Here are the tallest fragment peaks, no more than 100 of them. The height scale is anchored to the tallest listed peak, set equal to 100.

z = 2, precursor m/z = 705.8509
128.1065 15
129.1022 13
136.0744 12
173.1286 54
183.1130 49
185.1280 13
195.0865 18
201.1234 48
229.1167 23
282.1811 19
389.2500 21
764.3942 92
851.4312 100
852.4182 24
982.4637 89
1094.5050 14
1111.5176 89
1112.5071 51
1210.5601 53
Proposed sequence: VTVEMSPYDLTR, probability 99%
PTMs: none | Chemical formula: C61H99N15O21S | Calculated mass: 1409.6861 Da | Precursor error: +0.8 ppm | Explained intensity: 82% | Bonds covered: 6 of 11 | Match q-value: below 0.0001 | From protein: Translation initiation factor IF-1 (infA, Q8DS34) | Species: Streptococcus mutans | Measured neutral mass: 1409.687 Da
Assigned peaks: y3 at 389.2500, y6 at 764.3942, y7 at 851.4312, y8 at 982.4637, y9 at 1111.5176, y10 at 1210.5601, b2 at 201.1234, b2-H2O at 183.1130, b3-H2O at 282.1811, a2 at 173.1286, internal VE at 229.1167, imm Y at 136.0744

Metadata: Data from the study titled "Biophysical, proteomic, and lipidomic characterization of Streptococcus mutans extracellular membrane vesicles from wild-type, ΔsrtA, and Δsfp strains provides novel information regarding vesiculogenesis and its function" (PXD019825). Taxon: Streptococcus mutans serotype C. The sample: material: cytoplasmic membrane; medium: Terleckyj defined medium; genotype: sfp deletion. Protein cleavage by trypsin. The measurements were made on Q Exactive HF.